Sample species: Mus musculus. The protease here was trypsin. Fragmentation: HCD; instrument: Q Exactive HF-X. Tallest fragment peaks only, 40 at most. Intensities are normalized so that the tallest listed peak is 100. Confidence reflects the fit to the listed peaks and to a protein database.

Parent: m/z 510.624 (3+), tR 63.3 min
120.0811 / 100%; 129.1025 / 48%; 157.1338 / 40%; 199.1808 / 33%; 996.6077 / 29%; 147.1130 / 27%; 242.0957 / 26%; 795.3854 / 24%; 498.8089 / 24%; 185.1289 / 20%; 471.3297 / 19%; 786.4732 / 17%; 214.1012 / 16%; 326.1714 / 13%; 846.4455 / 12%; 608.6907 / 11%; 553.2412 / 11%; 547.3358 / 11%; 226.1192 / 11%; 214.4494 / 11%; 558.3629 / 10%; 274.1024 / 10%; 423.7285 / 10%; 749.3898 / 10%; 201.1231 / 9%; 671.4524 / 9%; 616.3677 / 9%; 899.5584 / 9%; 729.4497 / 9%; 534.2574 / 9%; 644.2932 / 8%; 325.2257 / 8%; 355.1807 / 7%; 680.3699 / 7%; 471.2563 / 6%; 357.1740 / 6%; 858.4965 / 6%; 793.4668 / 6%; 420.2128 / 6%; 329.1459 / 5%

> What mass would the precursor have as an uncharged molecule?
Subtract 1.00728 from the m/z and multiply the result by 3: 1528.850 Da.

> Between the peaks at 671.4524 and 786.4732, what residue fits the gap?
Measured gap 115.0208 versus residue mass 115.0269: a match to aspartate (D).

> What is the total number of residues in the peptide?
It contains 14 residues.

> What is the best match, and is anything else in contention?
LASDFPLDLSPVKK (99%)

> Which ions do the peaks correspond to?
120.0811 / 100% [immonium F]; 129.1025 / 48% [y1-H2O]; 157.1338 / 40% [a2]; 199.1808 / 33% [unknown]; 996.6077 / 29% [y9]; 147.1130 / 27% [y1]; 242.0957 / 26% [unknown]; 795.3854 / 24% [unknown]; 498.8089 / 24% [y9++]; 185.1289 / 20% [b2]; 471.3297 / 19% [y4]; 786.4732 / 17% [y7]; 214.1012 / 16% [unknown]; 326.1714 / 13% [int PLD]; 846.4455 / 12% [unknown]; 608.6907 / 11% [unknown]; 553.2412 / 11% [unknown]; 547.3358 / 11% [unknown]; 226.1192 / 11% [unknown]; 214.4494 / 11% [unknown]; 558.3629 / 10% [y5]; 274.1024 / 10% [int ASD]; 423.7285 / 10% [unknown]; 749.3898 / 10% [unknown]; 201.1231 / 9% [int LS]; 671.4524 / 9% [y6]; 616.3677 / 9% [unknown]; 899.5584 / 9% [y8]; 729.4497 / 9% [unknown]; 534.2574 / 9% [b5]; 644.2932 / 8% [unknown]; 325.2257 / 8% [int PVK]; 355.1807 / 7% [unknown]; 680.3699 / 7% [unknown]; 471.2563 / 6% [unknown]; 357.1740 / 6% [unknown]; 858.4965 / 6% [unknown]; 793.4668 / 6% [unknown]; 420.2128 / 6% [unknown]; 329.1459 / 5% [unknown]

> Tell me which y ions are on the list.
y1, y4, y5, y6, y7, y8 and y9.

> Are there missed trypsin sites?
1 left uncut: after K13.

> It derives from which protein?
Zinc finger protein 462 (Znf462, B1AWL2), residues 672 to 685.

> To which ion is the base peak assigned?
mz=120.0811; ion=immonium F; description=the immonium ion of phenylalanine